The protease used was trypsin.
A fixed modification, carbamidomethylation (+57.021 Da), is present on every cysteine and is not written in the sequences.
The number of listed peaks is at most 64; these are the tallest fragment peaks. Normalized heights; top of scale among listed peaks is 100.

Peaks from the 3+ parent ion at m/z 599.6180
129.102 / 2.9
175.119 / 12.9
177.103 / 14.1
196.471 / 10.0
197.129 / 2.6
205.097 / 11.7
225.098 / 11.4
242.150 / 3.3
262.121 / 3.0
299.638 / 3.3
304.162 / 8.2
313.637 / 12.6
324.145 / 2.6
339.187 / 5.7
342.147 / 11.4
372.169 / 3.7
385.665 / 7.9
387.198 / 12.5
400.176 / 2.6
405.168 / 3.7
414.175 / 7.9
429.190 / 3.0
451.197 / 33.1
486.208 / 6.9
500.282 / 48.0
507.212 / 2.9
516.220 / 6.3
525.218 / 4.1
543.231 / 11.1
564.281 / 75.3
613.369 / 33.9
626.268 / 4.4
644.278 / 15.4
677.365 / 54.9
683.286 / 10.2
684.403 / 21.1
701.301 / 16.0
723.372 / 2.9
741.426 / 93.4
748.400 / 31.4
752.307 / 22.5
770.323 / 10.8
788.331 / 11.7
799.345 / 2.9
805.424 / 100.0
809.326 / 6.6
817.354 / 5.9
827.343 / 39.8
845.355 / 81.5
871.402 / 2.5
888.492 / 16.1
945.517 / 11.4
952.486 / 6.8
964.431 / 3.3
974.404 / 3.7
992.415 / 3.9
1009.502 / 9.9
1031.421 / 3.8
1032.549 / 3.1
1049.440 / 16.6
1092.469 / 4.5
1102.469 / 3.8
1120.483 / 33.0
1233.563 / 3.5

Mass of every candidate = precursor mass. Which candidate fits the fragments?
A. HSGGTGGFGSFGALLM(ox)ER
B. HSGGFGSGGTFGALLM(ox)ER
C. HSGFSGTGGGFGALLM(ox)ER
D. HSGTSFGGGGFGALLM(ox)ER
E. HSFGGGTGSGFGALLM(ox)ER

E
Per candidate, the matched b and y ions number 17 for A, 18 for B, 20 for C, 18 for D and 24 for E.

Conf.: secure, 99%
Fragment matches: 805.424 is y7, 741.426 is y7-CH4SO, 845.355 is b10, 564.281 is y4, 677.365 is y5, 500.282 is y4-CH4SO, 827.343 is b10-H2O, 613.369 is y5-CH4SO, 451.197 is y3, 1120.483 is b13, 748.400 is y6, 684.403 is y6-CH4SO, 1049.440 is b12, 888.492 is y8-CH4SO, 701.301 is b8, 644.278 is b7, 177.103 is internal FG-CO, 175.119 is y1, 313.637 is b7-H2O++, 387.198 is y3-CH4SO, 788.331 is b9, 205.097 is internal FG, 945.517 is y9-CH4SO, 342.147 is b8-H2O++, 225.098 is b2, 543.231 is b6, 770.323 is b9-H2O, 683.286 is b8-H2O, 1009.502 is y9, 304.162 is y2, 414.175 is b10-H2O++, 385.665 is b9-H2O++, 486.208 is b5, 952.486 is y8, 516.220 is b12-H2O++, 817.354 is a10, 339.187 is y5++, 626.268 is b7-H2O, 525.218 is b12++, 992.415 is b11, 1031.421 is b12-H2O, 1102.469 is b13-H2O, 372.169 is b3, 974.404 is b11-H2O, 1233.563 is b14, 242.150 is internal GAL, 964.431 is a11, 1032.549 is y10-CH4SO, 429.190 is b4, 262.121 is internal FGG